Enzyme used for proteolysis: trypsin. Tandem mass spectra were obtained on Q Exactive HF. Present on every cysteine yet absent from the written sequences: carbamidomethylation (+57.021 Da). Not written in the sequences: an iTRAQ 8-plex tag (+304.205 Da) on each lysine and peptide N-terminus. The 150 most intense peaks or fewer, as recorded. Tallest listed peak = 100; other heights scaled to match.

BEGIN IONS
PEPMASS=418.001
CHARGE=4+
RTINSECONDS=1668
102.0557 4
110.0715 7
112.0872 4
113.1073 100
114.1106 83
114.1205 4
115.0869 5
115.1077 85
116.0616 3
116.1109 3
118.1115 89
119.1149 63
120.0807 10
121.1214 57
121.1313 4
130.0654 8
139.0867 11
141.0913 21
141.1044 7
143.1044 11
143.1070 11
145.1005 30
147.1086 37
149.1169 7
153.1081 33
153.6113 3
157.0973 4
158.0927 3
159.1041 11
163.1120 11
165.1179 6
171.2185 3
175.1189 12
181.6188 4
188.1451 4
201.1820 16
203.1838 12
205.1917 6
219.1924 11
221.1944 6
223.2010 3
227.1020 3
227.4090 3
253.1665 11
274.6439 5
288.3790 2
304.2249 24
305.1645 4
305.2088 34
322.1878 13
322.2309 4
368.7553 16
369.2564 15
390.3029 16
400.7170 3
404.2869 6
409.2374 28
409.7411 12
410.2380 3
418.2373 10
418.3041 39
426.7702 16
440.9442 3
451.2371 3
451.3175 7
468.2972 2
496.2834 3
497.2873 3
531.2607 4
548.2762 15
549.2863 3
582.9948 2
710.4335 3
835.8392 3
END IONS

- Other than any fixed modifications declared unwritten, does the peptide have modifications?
  No, nothing to report.

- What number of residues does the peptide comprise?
  Residues: 8.

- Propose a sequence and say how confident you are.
  KDIRPEFR
Estimated confidence: 98%

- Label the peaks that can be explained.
  immonium E 102.0557; immonium R-NH3 112.0872; reporter ion 113.1073; reporter ion 114.1106; reporter ion 114.1205; reporter ion 115.1077; reporter ion 116.1109; reporter ion 118.1115; reporter ion 119.1149; reporter ion 121.1214; y(1)-NH3 158.0927; y(1) 175.1189; y(4)^2+ 274.6439; y(2)-NH3 305.1645; y(2) 322.1878; y(6)-NH3^2+ 400.7170; y(6)^2+ 409.2374; y(6)^2+ isotope 409.7411; b(2)^2+ 426.7702; y(3) 451.2371; y(4)-NH3 531.2607; y(4) 548.2762

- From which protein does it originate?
  Nuclear factor 1 (A0A8C2SLS4), residues 245 to 252; it is shared, with other genes numbering 10.

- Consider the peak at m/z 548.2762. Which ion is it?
  The ion at m/z 548.2762 is y(4), corresponding to the last 4 residues (PEFR), charge 1+.

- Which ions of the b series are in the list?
  b2.

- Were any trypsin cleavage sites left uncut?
  The number of missed sites is 1: after K1.